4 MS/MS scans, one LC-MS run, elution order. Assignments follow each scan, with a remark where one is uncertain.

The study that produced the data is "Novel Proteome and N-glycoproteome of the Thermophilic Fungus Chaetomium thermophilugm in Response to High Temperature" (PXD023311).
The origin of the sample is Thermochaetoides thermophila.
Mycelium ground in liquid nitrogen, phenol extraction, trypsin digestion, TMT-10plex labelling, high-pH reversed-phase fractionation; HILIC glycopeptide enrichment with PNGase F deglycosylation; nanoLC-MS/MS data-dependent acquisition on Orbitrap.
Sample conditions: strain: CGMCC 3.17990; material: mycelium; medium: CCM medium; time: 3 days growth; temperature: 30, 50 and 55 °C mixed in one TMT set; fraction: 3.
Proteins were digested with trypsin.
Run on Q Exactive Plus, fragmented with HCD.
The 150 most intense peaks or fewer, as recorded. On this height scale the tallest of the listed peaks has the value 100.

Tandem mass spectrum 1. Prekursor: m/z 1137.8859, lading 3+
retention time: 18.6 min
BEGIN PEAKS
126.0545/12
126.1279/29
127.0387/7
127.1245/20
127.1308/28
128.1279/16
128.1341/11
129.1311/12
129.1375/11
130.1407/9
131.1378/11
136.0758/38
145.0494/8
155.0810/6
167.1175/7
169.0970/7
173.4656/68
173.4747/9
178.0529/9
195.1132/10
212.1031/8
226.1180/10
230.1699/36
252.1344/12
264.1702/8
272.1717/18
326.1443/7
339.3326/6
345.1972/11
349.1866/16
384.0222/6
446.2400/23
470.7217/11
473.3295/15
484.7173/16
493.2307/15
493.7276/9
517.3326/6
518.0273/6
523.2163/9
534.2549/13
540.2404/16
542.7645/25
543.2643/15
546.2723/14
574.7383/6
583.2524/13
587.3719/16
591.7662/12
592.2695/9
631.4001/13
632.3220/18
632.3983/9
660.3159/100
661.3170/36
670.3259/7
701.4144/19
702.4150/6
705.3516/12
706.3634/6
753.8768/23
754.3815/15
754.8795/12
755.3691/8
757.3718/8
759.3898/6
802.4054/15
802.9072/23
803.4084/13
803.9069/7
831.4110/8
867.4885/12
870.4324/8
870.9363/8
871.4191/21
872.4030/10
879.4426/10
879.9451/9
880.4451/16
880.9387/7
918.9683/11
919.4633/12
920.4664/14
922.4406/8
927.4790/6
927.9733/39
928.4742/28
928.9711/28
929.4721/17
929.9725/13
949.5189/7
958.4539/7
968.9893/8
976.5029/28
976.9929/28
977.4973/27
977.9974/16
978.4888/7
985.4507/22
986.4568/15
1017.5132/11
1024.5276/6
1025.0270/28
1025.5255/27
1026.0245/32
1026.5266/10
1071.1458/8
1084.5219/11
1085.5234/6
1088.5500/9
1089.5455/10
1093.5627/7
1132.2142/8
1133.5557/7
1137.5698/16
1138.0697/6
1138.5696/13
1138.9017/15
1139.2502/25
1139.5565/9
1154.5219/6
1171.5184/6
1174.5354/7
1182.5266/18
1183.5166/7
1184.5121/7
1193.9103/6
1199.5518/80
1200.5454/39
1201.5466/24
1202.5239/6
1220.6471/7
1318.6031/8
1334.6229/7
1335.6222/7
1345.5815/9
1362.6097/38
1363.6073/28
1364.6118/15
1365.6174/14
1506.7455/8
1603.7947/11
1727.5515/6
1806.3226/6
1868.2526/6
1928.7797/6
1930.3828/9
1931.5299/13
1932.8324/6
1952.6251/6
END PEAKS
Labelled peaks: 473.3295 is y2+ | 587.3719 is y3+ | 701.4144 is y4+ | 1017.5132 is y7+ | 1088.5500 is y8+ | 705.3516 is y11++ | 1506.7455 is y12+ | 753.8768 is y12++ | 1603.7947 is y13+ | 802.4054 is y13++ | 879.4426 is y15++ | 927.9733 is y16++ | 976.5029 is y17++ | 1025.0270 is y18++ | 345.1972 is b1+ | 546.2723 is b3+ | 660.3159 is b4+ | 757.3718 is b5+ | 871.4191 is b6+ | 985.4507 is b7+ | 1084.5219 is b8+ | 1199.5518 is b9+ | 1362.6097 is b10+ | 870.4324 is y15-H2O++ | 918.9683 is y16-H2O++ | 1182.5266 is b9-NH3+ | 1345.5815 is b10-NH3+ | 632.3220 is a4+ | 1334.6229 is a10+ | 155.0810 is internal PG | 167.1175 is internal PP-CO | 195.1132 is internal PP | 212.1031 is internal NP | 252.1344 is internal PPG | 326.1443 is internal NNP | 349.1866 is internal PPPG | 446.2400 is internal PPPPG | 540.2404 is internal PNNVD | 136.0758 is imm. Y | 230.1699 is tag ion | 126.1279 is reporter ion | 127.1245 is reporter ion | 127.1308 is reporter ion | 128.1279 is reporter ion | 128.1341 is reporter ion | 129.1311 is reporter ion | 129.1375 is reporter ion | 130.1407 is reporter ion | 131.1378 is reporter ion | 661.3170 is b4+ isotope | 702.4150 is y4+ isotope | 754.3815 is y12++ isotope | 754.8795 is y12++ 2nd isotope | 802.9072 is y13++ isotope | 803.4084 is y13++ 2nd isotope | 803.9069 is y13++ 3rd isotope | 870.9363 is y15-H2O++ isotope | 879.9451 is y15++ isotope | 880.4451 is y15++ 2nd isotope | 880.9387 is y15++ 3rd isotope | 919.4633 is y16-H2O++ isotope | 928.4742 is y16++ isotope | 928.9711 is y16++ 2nd isotope | 929.4721 is y16++ 3rd isotope | 986.4568 is b7+ isotope | 1025.5255 is y18++ isotope | 1026.0245 is y18++ 2nd isotope | 1026.5266 is y18++ 3rd isotope | 1085.5234 is b8+ isotope | 1089.5455 is y8+ isotope | 1200.5454 is b9+ isotope | 1201.5466 is b9+ 2nd isotope | 1335.6222 is a10+ isotope | 1363.6073 is b10+ isotope | 1364.6118 is b10+ 2nd isotope | 1365.6174 is b10+ 3rd isotope
Call: (tmt)-DSNNPNNVDYPPPPGPPPSHANSN(deam)NNK(tmt)P isolated at M+1
Match probability: 90%

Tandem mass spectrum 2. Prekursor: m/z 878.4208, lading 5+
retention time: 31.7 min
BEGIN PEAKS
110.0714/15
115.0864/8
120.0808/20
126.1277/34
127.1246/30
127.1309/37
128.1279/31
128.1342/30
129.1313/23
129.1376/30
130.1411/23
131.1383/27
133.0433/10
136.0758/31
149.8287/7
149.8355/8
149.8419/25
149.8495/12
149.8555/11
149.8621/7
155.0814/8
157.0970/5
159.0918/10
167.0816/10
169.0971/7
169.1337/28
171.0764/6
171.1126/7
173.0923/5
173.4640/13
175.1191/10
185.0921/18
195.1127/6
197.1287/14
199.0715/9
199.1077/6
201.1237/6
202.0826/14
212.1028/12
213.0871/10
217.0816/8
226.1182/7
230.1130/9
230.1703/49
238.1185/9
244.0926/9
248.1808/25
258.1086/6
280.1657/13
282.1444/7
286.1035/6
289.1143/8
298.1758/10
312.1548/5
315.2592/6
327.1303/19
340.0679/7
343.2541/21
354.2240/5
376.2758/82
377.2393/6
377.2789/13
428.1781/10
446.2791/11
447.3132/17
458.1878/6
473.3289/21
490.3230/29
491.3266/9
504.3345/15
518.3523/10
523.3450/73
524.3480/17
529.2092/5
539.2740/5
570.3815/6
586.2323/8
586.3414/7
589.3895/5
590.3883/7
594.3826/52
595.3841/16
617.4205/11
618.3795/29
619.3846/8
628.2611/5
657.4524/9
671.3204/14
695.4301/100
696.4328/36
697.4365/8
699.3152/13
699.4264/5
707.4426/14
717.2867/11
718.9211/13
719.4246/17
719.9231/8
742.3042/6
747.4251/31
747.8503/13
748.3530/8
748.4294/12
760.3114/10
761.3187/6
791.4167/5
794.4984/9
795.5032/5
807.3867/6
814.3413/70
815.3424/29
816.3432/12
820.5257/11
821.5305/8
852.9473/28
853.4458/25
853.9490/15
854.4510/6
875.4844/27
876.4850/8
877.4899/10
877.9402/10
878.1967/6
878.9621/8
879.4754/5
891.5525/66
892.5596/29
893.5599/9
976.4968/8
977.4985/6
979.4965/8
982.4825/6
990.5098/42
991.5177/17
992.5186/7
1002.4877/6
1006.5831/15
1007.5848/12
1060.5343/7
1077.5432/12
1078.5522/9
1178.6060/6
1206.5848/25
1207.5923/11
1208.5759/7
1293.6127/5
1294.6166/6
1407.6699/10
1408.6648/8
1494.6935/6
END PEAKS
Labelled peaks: 376.2758 is y1+ | 523.3450 is y2+ | 594.3826 is y3+ | 695.4301 is y4+ | 794.4984 is y5+ | 891.5525 is y6+ | 446.2791 is y6++ | 1006.5831 is y7+ | 852.9473 is y14++ | 343.2541 is b1+ | 490.3230 is b2+ | 618.3795 is b3+ | 747.4251 is b4+ | 875.4844 is b5+ | 990.5098 is b6+ | 1077.5432 is b7+ | 1206.5848 is b8+ | 1293.6127 is b9+ | 1407.6699 is b10+ | 1494.6935 is b11+ | 315.2592 is a1+ | 590.3883 is a3+ | 155.0814 is internal TA-H2O | 157.0970 is internal SP-CO | 167.0816 is internal SP-H2O | 169.1337 is internal PV-CO | 171.1126 is internal GI | 173.0923 is internal TA | 185.0921 is internal SP | 195.1127 is internal PP | 197.1287 is internal PV | 199.0715 is internal SE-H2O | 199.1077 is internal TP | 201.1237 is internal VT | 202.0826 is internal SN | 212.1028 is internal NP | 213.0871 is internal DP | 217.0816 is internal SE | 230.1130 is internal QE-CO | 244.0926 is internal QD | 258.1086 is internal QE | 280.1657 is internal PVT-H2O | 282.1444 is internal PPS | 289.1143 is internal SNS | 298.1758 is internal PVT | 312.1548 is internal DPV | 327.1303 is internal PND | 428.1781 is internal PNDT | 458.1878 is internal PSASD | 529.2092 is internal PPSSC(cam) | 586.2323 is internal PPSSC(cam)G | 120.0808 is imm. F | 133.0433 is imm. C(cam) | 230.1703 is tag ion | 126.1277 is reporter ion | 127.1246 is reporter ion | 127.1309 is reporter ion | 128.1279 is reporter ion | 128.1342 is reporter ion | 129.1313 is reporter ion | 129.1376 is reporter ion | 130.1411 is reporter ion | 131.1383 is reporter ion | 377.2789 is y1+ isotope | 491.3266 is b2+ isotope | 524.3480 is y2+ isotope | 595.3841 is y3+ isotope | 619.3846 is b3+ isotope | 696.4328 is y4+ isotope | 697.4365 is y4+ 2nd isotope | 748.4294 is b4+ isotope | 795.5032 is y5+ isotope | 853.4458 is y14++ isotope | 853.9490 is y14++ 2nd isotope | 854.4510 is y14++ 3rd isotope | 876.4850 is b5+ isotope | 877.4899 is b5+ 2nd isotope | 892.5596 is y6+ isotope | 893.5599 is y6+ 2nd isotope | 991.5177 is b6+ isotope | 992.5186 is b6+ 2nd isotope | 1007.5848 is y7+ isotope | 1078.5522 is b7+ isotope | 1207.5923 is b8+ isotope | 1294.6166 is b9+ isotope | 1408.6648 is b10+ isotope
Call: (tmt)-IFQEQDSESNSPSASDTSNPNDTPPSSC(cam)GIDPVTAFK(tmt) isolated at M+3
Match probability: 85%
Other possibilities: (tmt)-IFQEQDSESNSPSASDTSN(deam)PNDTPPSSC(cam)GIDPVTAFK(tmt) isolated at M+2 (confidence 5%); (tmt)-IFQEQDSESNSPSASDTSNPN(deam)DTPPSSC(cam)GIDPVTAFK(tmt) isolated at M+2 (confidence 5%)

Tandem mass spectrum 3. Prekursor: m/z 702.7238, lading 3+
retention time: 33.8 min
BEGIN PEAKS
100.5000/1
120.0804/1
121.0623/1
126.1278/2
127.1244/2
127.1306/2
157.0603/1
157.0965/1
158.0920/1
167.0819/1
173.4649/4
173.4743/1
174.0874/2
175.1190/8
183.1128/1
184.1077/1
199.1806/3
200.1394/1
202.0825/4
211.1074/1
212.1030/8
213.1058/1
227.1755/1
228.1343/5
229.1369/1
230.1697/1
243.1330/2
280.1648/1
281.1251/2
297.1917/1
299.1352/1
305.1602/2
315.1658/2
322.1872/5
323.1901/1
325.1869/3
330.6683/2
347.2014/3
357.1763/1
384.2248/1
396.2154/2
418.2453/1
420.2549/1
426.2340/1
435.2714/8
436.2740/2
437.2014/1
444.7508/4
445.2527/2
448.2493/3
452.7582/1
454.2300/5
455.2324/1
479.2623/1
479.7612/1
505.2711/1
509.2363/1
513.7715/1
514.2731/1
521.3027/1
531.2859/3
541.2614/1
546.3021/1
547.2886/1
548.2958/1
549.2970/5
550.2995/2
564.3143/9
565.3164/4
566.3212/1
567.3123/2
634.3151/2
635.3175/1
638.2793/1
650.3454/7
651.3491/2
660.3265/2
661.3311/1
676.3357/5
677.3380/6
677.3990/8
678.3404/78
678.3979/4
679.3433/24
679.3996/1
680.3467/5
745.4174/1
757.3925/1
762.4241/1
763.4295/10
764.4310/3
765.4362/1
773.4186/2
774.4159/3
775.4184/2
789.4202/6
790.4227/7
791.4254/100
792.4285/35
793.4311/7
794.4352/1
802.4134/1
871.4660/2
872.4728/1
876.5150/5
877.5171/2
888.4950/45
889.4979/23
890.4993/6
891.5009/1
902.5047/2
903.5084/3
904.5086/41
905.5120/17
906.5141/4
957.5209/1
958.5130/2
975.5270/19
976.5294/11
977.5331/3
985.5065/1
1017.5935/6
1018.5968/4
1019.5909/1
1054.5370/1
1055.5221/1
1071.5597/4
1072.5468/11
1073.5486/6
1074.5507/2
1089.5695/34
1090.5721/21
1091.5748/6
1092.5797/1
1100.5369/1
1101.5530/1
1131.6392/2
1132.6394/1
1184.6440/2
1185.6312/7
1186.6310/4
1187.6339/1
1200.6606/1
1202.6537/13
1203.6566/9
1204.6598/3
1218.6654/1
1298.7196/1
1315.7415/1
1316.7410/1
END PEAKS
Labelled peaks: 175.1190 is y1+ | 322.1872 is y2+ | 435.2714 is y3+ | 564.3143 is y4+ | 677.3990 is y5+ | 888.4950 is y7+ | 444.7508 is y7++ | 975.5270 is y8+ | 1089.5695 is y9+ | 1202.6537 is y10+ | 1315.7415 is y11+ | 547.2886 is b3+ | 676.3357 is b4+ | 789.4202 is b5+ | 902.5047 is b6+ | 158.0920 is y1-NH3+ | 305.1602 is y2-NH3+ | 546.3021 is y4-H2O+ | 774.4159 is y6-NH3+ | 871.4660 is y7-NH3+ | 957.5209 is y8-H2O+ | 479.2623 is y8-H2O++ | 1071.5597 is y9-H2O+ | 1072.5468 is y9-NH3+ | 1184.6440 is y10-H2O+ | 1185.6312 is y10-NH3+ | 1298.7196 is y11-NH3+ | 174.0874 is internal NS-CO | 184.1077 is internal PN-CO | 199.1806 is internal LI-CO | 200.1394 is internal LN-CO | 202.0825 is internal NS | 212.1030 is internal PN | 227.1755 is internal LI | 228.1343 is internal LN | 243.1330 is internal EL | 281.1251 is internal NSP-H2O | 299.1352 is internal NSP | 315.1658 is internal LNS | 325.1869 is internal PNI | 357.1763 is internal NIE | 454.2300 is internal PNIE | 567.3123 is internal PNIEI | 120.0804 is imm. F | 230.1697 is tag ion | 126.1278 is reporter ion | 127.1244 is reporter ion | 127.1306 is reporter ion | 213.1058 is internal PN isotope | 229.1369 is internal LN isotope | 323.1901 is y2+ isotope | 436.2740 is y3+ isotope | 445.2527 is y7++ isotope | 455.2324 is internal PNIE isotope | 479.7612 is y8-H2O++ isotope | 548.2958 is b3+ isotope | 549.2970 is b3+ 2nd isotope | 550.2995 is b3+ 3rd isotope | 565.3164 is y4+ isotope | 566.3212 is y4+ 2nd isotope | 677.3380 is b4+ isotope | 678.3404 is b4+ 2nd isotope | 678.3979 is y5+ isotope | 679.3433 is b4+ 3rd isotope | 679.3996 is y5+ 2nd isotope | 775.4184 is y6-NH3+ isotope | 790.4227 is b5+ isotope | 791.4254 is b5+ 2nd isotope | 792.4285 is b5+ 3rd isotope | 872.4728 is y7-NH3+ isotope | 889.4979 is y7+ isotope | 890.4993 is y7+ 2nd isotope | 891.5009 is y7+ 3rd isotope | 903.5084 is b6+ isotope | 904.5086 is b6+ 2nd isotope | 905.5120 is b6+ 3rd isotope | 976.5294 is y8+ isotope | 977.5331 is y8+ 2nd isotope | 1073.5486 is y9-NH3+ isotope | 1074.5507 is y9-NH3+ 2nd isotope | 1090.5721 is y9+ isotope | 1091.5748 is y9+ 2nd isotope | 1092.5797 is y9+ 3rd isotope | 1186.6310 is y10-NH3+ isotope | 1187.6339 is y10-NH3+ 2nd isotope | 1203.6566 is y10+ isotope | 1204.6598 is y10+ 2nd isotope | 1316.7410 is y11+ isotope
Call: (tmt)-N(deam)TTELILNSPNIEIFR isolated at M+2
Match probability: 90%

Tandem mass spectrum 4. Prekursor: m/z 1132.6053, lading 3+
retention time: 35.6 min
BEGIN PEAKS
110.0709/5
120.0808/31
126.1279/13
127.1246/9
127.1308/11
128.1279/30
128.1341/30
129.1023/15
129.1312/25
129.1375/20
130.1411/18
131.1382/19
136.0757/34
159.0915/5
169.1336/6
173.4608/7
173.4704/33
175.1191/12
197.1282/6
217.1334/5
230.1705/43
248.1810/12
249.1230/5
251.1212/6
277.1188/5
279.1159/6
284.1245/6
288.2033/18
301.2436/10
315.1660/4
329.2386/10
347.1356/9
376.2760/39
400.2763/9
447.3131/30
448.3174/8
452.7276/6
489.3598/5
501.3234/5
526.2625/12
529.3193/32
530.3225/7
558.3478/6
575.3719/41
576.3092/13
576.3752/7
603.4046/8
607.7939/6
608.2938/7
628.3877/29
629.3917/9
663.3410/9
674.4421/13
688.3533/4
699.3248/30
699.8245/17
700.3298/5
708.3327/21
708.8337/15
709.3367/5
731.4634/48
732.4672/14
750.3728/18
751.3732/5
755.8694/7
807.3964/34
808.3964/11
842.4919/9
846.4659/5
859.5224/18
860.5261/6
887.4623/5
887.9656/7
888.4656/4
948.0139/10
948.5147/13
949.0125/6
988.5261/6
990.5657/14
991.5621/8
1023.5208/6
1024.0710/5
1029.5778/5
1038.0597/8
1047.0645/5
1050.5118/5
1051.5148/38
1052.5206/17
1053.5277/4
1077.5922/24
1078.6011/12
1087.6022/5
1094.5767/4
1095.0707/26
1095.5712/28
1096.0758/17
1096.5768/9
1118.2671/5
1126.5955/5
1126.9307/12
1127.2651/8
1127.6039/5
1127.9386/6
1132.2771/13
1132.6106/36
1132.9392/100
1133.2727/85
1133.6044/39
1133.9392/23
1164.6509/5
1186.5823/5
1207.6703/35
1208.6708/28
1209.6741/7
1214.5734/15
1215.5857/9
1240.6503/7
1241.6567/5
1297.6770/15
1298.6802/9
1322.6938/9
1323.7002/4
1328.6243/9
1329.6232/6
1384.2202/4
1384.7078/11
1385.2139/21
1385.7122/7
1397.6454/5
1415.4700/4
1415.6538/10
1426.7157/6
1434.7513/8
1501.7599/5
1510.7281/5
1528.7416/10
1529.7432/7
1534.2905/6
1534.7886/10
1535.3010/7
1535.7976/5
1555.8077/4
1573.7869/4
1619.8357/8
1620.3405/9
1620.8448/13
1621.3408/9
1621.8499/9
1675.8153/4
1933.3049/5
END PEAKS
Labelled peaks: 175.1191 is y1+ | 288.2033 is y2+ | 846.4659 is y8+ | 1207.6703 is y11+ | 1322.6938 is y12+ | 329.2386 is b1+ | 400.2763 is b2+ | 529.3193 is b3+ | 628.3877 is b4+ | 1087.6022 is b8+ | 301.2436 is a1+ | 501.3234 is a3+ | 120.0808 is imm. F | 159.0915 is imm. W | 230.1705 is tag ion | 126.1279 is reporter ion | 127.1246 is reporter ion | 127.1308 is reporter ion | 128.1279 is reporter ion | 128.1341 is reporter ion | 129.1312 is reporter ion | 129.1375 is reporter ion | 130.1411 is reporter ion | 131.1382 is reporter ion | 530.3225 is b3+ isotope | 629.3917 is b4+ isotope | 1208.6708 is y11+ isotope | 1209.6741 is y11+ 2nd isotope | 1323.7002 is y12+ isotope
Call: (tmt)-VAEVPSFQWLDRN(deam)VTVDTLFSGTLAEIR isolated at M+2
Match probability: 45%
Other possibilities: (tmt)-VAEVPSFQWLDRNVTVDTLFSGTLAEIR isolated at M+3 (confidence 40%)